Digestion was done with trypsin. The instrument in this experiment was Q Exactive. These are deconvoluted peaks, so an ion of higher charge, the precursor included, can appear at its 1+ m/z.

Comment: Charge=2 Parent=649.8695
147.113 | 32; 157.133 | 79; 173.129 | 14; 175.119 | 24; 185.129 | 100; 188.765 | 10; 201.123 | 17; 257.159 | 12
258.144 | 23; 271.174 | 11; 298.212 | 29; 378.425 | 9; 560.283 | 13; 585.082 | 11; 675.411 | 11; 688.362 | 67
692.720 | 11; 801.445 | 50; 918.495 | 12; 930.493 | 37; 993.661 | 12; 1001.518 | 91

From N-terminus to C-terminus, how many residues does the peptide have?
Residues: 12.

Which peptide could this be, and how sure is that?
#1 ALLAELGNELQK [secure]

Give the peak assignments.
147.11 → y1
157.13 → a2
185.13 → b2
257.16 → y2-H2O
258.14 → y2-NH3
298.21 → b3
688.36 → y6
801.45 → y7
930.49 → y8
1001.52 → y9

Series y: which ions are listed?
y1, y6, y7, y8 and y9.

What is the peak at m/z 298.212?
m/z 298.212 is b3: the first 3 residues (ALL), charge 1+.